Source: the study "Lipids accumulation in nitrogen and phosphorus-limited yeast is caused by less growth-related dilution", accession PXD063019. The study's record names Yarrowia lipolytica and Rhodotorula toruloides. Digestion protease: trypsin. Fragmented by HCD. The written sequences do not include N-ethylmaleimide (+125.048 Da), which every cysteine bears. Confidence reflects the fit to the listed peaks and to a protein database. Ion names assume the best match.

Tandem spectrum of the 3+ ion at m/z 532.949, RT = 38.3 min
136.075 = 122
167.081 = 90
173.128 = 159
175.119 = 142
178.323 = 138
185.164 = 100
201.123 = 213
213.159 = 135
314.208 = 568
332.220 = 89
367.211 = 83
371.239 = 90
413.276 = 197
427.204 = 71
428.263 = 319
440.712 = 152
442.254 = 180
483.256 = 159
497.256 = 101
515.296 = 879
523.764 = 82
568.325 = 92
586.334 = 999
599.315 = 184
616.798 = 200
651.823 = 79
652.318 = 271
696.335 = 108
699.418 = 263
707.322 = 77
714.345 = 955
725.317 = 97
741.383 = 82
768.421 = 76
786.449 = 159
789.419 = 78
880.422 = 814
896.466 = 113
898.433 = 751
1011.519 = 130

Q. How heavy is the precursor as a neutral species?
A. Take the m/z, subtract 1.00728, multiply what remains by 3, and you get 1595.825 Da.

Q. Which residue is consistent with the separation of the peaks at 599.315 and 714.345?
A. For a gap of 115.030, the match is aspartate (D), with residue mass 115.027.

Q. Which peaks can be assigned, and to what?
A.
- y6, 586.334
- b6, 714.345
- y5, 515.296
- b8-H2O, 880.422
- b8, 898.433
- y4, 428.263
- y7, 699.418
- int. SL, 201.123
- b5, 599.315
- y9++, 442.254
- int. SL-CO, 173.128
- y8, 786.449
- b8-H2O++, 440.712
- y1, 175.119
- b9, 1011.519
- b6-H2O, 696.335
- b9-H2O++, 497.256
- y6-H2O, 568.325
- y3, 371.239

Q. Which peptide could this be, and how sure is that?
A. RLAEEDPSLASGPVR
Posterior probability: 99%

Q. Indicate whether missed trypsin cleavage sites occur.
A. missed=1; after R1.

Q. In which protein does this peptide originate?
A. RHTO0S04e02652g1_1 (RHTO0S_04e02652g, A0A061APV9, Rhodotorula toruloides), residues 242 to 256 (not unique: other genes encoding it, 2).

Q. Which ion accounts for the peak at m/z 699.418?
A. At m/z 699.418 the ion is y7, which denotes the last 7 residues (LASGPVR), charge 1+.

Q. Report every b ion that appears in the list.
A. b5, b6, b8 and b9.